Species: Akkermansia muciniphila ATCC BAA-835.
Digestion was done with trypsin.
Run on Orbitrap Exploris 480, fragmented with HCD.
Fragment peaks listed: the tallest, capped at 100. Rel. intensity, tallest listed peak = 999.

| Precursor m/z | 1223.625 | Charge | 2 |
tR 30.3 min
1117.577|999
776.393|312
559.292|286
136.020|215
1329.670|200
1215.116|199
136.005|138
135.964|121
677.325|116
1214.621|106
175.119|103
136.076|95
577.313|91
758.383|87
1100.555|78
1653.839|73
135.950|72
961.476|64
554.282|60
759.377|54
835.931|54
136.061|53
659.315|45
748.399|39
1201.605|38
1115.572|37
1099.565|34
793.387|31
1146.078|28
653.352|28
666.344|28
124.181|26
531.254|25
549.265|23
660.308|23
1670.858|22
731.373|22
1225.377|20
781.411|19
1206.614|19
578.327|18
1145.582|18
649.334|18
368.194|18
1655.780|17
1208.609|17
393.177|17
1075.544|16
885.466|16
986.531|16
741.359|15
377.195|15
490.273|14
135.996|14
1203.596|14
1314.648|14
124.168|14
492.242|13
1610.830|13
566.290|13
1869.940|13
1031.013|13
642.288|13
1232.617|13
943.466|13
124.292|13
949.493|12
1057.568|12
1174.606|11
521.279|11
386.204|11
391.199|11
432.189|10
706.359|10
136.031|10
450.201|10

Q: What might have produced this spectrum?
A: VGGATYQVPLEVDPARSESLAMR, very strong, 99%

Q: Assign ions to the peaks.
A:
1117.577 y(10)
776.393 b(8)
559.292 y(5)-H2O
1329.670 b(13)
1215.116 precursor-NH3++
677.325 b(7)
175.119 y(1)
136.076 immonium Y
577.313 y(5)
758.383 b(8)-H2O
1100.555 y(10)-NH3
1653.839 b(16)
554.282 int. PLEVD
759.377 b(8)-NH3
835.931 y(15)++
659.315 b(7)-H2O
748.399 a(8)
1115.572 b(11)
1099.565 y(10)-H2O
793.387 y(7)
1146.078 y(21)++ iso1
666.344 y(12)++
531.254 b(6)-H2O
549.265 b(6)
660.308 b(7)-NH3
1670.858 y(15)
1145.582 y(21)++
649.334 a(7)
368.194 b(5)-H2O
393.177 int. TYQ
885.466 y(16)++
986.531 b(10)
377.195 y(3)
490.273 y(4)
1314.648 y(12)-NH3
492.242 int. TYQV
1869.940 b(18)
1031.013 y(18)++
1232.617 y(11)
949.493 y(8)
386.204 b(5)
391.199 int. YQV
706.359 y(6)

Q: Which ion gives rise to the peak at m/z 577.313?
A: The peak at m/z 577.313 is assigned to y(5), which represents the last 5 residues (SLAMR), charge 1+.

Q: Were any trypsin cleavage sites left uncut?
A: Total missed: 1 (after R16).